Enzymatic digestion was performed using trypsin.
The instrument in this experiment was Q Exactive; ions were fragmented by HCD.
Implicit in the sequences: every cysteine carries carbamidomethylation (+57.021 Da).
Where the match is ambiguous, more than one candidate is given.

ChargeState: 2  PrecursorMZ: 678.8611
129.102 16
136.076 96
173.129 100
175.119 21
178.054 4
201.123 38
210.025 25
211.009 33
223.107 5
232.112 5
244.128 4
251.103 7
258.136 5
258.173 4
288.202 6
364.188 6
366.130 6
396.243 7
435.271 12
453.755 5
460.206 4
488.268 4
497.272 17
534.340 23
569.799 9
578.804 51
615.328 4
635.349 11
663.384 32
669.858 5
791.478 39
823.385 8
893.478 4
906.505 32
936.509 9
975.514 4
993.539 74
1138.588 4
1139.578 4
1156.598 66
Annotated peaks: 175.119 is y1 +R, 288.202 is y2 +I, 435.271 is y3 +F, 534.340 is y4 +V, 663.384 is y5 +E, 791.478 is y6 +K, 396.243 is y6++, 906.505 is y7 +D, 453.755 is y7++, 993.539 is y8 +S, 497.272 is y8++, 1156.598 is y9 +Y, 578.804 is y9++, 635.349 is y10++ +L, 201.123 is b2 +SL, 364.188 is b3 +Y, 823.385 is b7, 488.268 is y8-H2O++, 1138.588 is y9-H2O, 1139.578 is y9-NH3, 569.799 is y9-H2O++, 173.129 is a2, 669.858 is precursor-H2O++, 223.107 is internal YS-CO, 244.128 is internal DK, 251.103 is internal YS, 366.130 is internal YSD, 460.206 is internal SDKE, 136.076 is imm Y
Likeliest peptide: SLYSDKEVFIR (prob. 99%)
Mods: none | Formula: C62H97N15O19 | Monoisotopic mass: 1355.7085 Da | Precursor error: -0.6 ppm | Bond coverage: 10 of 10 | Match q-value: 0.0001